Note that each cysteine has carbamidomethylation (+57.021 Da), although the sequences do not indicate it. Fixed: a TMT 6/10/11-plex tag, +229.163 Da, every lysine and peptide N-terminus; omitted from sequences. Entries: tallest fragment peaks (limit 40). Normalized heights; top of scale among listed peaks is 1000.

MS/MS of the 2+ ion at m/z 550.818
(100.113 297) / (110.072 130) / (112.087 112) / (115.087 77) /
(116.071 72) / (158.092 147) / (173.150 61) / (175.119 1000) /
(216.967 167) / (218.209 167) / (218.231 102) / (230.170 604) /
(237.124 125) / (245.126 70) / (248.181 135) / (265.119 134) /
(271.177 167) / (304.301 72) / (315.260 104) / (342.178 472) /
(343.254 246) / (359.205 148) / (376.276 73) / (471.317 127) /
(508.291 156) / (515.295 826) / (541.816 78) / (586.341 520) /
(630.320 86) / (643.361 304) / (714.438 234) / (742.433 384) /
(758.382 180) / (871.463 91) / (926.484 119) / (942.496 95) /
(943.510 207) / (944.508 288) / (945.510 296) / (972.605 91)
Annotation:
- 175.119: y1
- 515.295: y5
- 230.170: cleaved tag
- 586.341: b3
- 342.178: y3-NH3
- 742.433: b5
- 643.361: b4
- 343.254: b1
- 714.438: a5
- 758.382: y7
- 359.205: y3
- 158.092: y1-NH3
- 471.317: b2
- 112.087: imm R-NH3
- 315.260: a1
- 630.320: y6
- 541.816: p-H2O++
- 245.126: y2-NH3
Ranked matches: {"LQDGVPSR": "almost certain, 99%"}
Modified residues: only the fixed ones
Theoretical neutral mass: 1099.6189 Da
Share of listed intensity explained: 64%
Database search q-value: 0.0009
Measured neutral mass: 1099.621 Da

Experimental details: Taxon: Rattus norvegicus. The sample: material: adenohypophysis; multiplexed conditions: negative control and GnRH (gonadorelin) treated. Enzymatic digestion was performed using trypsin. Spectra were acquired by HCD fragmentation; the instrument was Q Exactive HF.